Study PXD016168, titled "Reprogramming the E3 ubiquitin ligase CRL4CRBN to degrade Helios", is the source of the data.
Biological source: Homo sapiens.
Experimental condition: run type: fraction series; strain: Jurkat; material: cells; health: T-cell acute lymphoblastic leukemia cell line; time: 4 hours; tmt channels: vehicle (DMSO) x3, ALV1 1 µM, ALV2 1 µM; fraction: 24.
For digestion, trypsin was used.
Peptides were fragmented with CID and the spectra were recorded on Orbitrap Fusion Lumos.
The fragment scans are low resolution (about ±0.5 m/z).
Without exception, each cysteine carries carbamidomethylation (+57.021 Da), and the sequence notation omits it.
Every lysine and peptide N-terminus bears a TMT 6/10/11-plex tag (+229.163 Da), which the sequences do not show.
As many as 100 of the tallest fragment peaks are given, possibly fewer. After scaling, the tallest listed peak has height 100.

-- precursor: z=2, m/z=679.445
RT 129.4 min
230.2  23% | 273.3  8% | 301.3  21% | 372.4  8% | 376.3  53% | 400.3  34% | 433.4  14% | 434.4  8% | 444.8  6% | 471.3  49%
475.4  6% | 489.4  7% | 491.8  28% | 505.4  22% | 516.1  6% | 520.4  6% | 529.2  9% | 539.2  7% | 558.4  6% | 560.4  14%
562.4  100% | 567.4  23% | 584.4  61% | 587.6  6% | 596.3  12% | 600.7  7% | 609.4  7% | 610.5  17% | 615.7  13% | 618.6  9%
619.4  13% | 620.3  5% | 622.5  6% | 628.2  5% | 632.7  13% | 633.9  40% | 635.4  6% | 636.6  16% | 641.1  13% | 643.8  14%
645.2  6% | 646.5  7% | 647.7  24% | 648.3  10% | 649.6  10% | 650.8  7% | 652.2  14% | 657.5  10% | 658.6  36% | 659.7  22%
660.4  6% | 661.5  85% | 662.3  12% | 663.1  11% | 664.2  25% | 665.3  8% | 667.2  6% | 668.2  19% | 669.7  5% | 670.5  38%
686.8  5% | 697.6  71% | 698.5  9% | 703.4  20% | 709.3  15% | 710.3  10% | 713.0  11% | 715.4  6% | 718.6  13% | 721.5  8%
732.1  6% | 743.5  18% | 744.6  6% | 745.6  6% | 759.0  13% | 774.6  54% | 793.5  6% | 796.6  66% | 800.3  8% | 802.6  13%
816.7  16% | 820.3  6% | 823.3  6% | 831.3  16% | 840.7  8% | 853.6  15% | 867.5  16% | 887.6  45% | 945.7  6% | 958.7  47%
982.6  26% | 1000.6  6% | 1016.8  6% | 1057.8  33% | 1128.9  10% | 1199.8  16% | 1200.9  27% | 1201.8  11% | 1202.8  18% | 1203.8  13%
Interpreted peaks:
m/z 376.3: y1 +K
m/z 505.4: y2 +E
m/z 562.4: y3 +G
m/z 661.5: y4 +V
m/z 774.6: y5 +L
m/z 887.6: y6 +L
m/z 958.7: y7 +A
m/z 1057.8: y8 +V
m/z 301.3: b1 +A
m/z 400.3: b2 +V
m/z 471.3: b3 +A
m/z 584.4: b4 +L
m/z 697.6: b5 +L
m/z 796.6: b6 +V
m/z 853.6: b7 +G
m/z 982.6: b8 +E
m/z 273.3: a1
m/z 372.4: a2
m/z 670.5: prec-H2O(2+)
m/z 662.3: y4+i
m/z 698.5: b5+i
Likeliest peptide: AVALLVGEK
Match confidence: 99%
Mods: only the fixed ones
Chemical formula: C57[13C]8H114N12[15N]2O16
Backbone bonds with an ion: 8 of 8
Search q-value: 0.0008
Source protein: Splicing factor C9orf78 (C9orf78, Q9NZ63)
Location: 49-57
Measured neutral mass: 1356.875 Da